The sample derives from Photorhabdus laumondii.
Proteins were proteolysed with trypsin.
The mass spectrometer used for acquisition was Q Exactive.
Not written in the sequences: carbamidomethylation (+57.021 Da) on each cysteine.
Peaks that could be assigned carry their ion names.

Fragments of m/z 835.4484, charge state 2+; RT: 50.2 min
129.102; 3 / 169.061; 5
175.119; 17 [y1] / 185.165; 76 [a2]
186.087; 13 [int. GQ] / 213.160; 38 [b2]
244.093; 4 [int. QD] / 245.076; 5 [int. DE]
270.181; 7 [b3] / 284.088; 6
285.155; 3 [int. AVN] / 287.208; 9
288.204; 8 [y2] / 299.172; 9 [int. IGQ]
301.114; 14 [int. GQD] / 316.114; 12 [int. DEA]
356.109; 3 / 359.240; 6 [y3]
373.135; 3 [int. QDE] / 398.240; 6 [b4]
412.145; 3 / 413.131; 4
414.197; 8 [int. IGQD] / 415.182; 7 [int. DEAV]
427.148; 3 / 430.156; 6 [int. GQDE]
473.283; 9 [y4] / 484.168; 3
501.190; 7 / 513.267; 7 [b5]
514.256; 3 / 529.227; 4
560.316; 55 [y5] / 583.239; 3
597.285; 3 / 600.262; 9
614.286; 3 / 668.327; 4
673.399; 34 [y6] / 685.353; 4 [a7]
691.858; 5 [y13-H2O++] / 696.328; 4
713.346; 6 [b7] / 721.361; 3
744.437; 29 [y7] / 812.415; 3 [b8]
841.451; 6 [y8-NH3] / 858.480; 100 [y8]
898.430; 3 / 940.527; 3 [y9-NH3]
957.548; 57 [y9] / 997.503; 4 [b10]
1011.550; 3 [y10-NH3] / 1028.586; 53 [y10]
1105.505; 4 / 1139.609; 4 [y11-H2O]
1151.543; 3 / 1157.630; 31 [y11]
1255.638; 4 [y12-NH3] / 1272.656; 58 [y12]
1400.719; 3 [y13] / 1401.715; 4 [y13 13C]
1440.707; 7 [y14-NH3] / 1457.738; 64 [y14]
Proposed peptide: VIGQDEAVNAISNAIR
Confidence: near certain, 99%
Runners-up: none in contention
Chemical formula: C70H120N22O25; Theoretical neutral mass: 1668.8795 Da; Precursor mass error: +1.6 ppm; Bonds covered: 14 of 15; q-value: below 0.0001; From protein: Chaperone protein ClpB (clpB, Q7N788); Protein positions: 570-585; Organism: Photorhabdus laumondii; Neutral mass: 1668.882 Da; Order taken from the database: V1-I2